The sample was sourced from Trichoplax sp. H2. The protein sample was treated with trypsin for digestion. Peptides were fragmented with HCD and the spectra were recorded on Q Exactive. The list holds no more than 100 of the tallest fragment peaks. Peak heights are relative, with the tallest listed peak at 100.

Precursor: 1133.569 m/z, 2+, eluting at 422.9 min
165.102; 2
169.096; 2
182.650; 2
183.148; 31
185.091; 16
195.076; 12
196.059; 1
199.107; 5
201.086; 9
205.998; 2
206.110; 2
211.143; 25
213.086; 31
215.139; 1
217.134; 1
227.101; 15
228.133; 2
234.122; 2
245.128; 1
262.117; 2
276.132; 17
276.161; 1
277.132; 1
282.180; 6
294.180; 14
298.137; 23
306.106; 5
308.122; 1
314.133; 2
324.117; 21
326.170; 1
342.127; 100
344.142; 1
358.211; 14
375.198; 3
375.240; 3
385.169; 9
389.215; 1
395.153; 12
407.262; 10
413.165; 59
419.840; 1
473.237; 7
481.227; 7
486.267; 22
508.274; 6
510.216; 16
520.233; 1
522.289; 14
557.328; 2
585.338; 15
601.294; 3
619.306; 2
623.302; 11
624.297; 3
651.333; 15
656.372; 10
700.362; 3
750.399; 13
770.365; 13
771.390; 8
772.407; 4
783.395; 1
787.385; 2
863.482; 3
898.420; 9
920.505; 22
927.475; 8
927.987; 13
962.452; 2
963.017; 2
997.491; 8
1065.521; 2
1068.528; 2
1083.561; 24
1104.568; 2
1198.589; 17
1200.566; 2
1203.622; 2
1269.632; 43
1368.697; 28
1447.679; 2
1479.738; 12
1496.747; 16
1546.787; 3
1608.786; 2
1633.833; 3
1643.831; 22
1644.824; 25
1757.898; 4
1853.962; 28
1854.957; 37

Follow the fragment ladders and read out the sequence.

The precursor is at m/z 1133.569, its charge is 2+, and its neutral mass is 2265.123 Da.

The y series goes from the C-terminus, and its starting value is water plus a proton (19.018):
y2 294.180: +275.162 = possibly F + K
y3 407.262: +113.082 = L/I
y4 522.289: +115.027 = D
y5 651.333: +129.044 = E
y6 750.399: +99.066 = V
y7 863.482: +113.083 = L/I
y8 920.505: +57.023 = G
y9 1083.561: +163.056 = Y
y10 1198.589: +115.028 = D
y11 1269.632: +71.043 = A
y12 1368.697: +99.065 = V
y13 1496.747: +128.050 = Q
y14 1643.831: +147.084 = F
y16 1853.962: +210.131 = possibly L/I + P
From: last y ion; to: whole peptide (MH+); difference: 412.17 = a gap, left open

From the N-terminus, the b series, with one proton (1.007) as its origin:
b2 213.086: +212.079 = possibly D + P
b3 342.127: +129.041 = E
b4 413.165: +71.038 = A
b5 510.216: +97.051 = P
b6 623.302: +113.086 = L/I
b7 770.365: +147.063 = F
b8 898.420: +128.055 = Q
b9 997.491: +99.071 = V
b10 1068.528: +71.037 = A

These steps get as far as [gap 212.079]EAPLFQVADYGLVEDL[gap 275.162], leaving the gaps open. I and L are not distinguished.

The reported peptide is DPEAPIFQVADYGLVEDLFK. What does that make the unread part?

212.079: DP, 212.080 by calculation
275.162: FK, 275.163 by calculation
Calculated mass 2265.121 Da; observed 2265.123 Da.

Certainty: very high, 99%
Peak labels: 294.180 is y2 | 407.262 is y3 | 522.289 is y4 | 651.333 is y5 | 750.399 is y6 | 863.482 is y7 | 920.505 is y8 | 1083.561 is y9 | 1198.589 is y10 | 1269.632 is y11 | 1368.697 is y12 | 1496.747 is y13 | 1643.831 is y14 | 1853.962 is y16 | 927.475 is y16^2+ | 213.086 is b2 | 342.127 is b3 | 413.165 is b4 | 510.216 is b5 | 623.302 is b6 | 770.365 is b7 | 898.420 is b8 | 997.491 is b9 | 1068.528 is b10 | 1479.738 is y13-17 | 195.076 is b2-18 | 324.117 is b3-18 | 395.153 is b4-18 | 185.091 is a2 | 314.133 is a3 | 385.169 is a4 | 169.096 is int AP | 183.148 is int PI-28 | 199.107 is int PE-28 | 201.086 is int EA | 211.143 is int PI | 227.101 is int PE | 228.133 is int QV | 276.132 is int FQ | 282.180 is int API | 298.137 is int PEA | 344.142 is int VED | 358.211 is int PIF | 375.198 is int FQV | 389.215 is int IFQ | 486.267 is int PIFQ | 508.274 is int PEAPI | 585.338 is int PIFQV | 656.372 is int PIFQVA | 1644.824 is y14 13C | 1854.957 is y16 13C